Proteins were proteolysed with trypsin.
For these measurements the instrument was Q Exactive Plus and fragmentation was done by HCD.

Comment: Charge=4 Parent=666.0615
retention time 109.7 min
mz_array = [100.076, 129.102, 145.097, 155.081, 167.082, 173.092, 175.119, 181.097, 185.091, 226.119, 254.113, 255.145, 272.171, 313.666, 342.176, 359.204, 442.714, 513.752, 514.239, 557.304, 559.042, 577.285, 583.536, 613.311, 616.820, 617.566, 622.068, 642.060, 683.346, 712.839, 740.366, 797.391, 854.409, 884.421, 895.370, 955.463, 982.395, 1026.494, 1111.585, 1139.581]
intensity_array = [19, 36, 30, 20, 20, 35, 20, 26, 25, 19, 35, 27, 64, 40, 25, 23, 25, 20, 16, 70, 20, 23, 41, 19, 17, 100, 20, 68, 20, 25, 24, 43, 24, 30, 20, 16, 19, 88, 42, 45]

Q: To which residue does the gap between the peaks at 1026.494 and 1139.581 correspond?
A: The gap equals 113.087 and corresponds to leucine or isoleucine (L/I), which has a residue mass of 113.084.

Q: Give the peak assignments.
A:
* 145.097 = a2
* 155.081 = b2-H2O
* 167.082 = SP-H2O internal
* 173.092 = b2
* 175.119 = y1
* 185.091 = SP internal
* 226.119 = b3-H2O
* 255.145 = y2-NH3
* 272.171 = y2
* 313.666 = y6-H3PO4^2+
* 342.176 = y3-NH3
* 359.204 = y3
* 442.714 = y10-H3PO4^2+
* 513.752 = b11^2+
* 557.304 = y5
* 577.285 = y13-H3PO4^2+
* 683.346 = y7-H3PO4
* 712.839 = y16-H3PO4^2+
* 740.366 = y8-H3PO4
* 797.391 = y9-H3PO4
* 884.421 = y10-H3PO4
* 895.370 = y9
* 955.463 = y11-H3PO4
* 982.395 = y10
* 1026.494 = b11
* 1111.585 = a12
* 1139.581 = b12

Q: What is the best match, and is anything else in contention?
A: ATASPRPSSGNIPSSPTASGGGS(+79.97)PTSPR
How sure: very high, 99%
Other contenders: none

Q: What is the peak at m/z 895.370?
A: The peak at m/z 895.370 is y9: the last 9 residues (GGGSPTSPR), charge 1+.

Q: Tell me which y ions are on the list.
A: y1, y2, y3, y5, y9 and y10.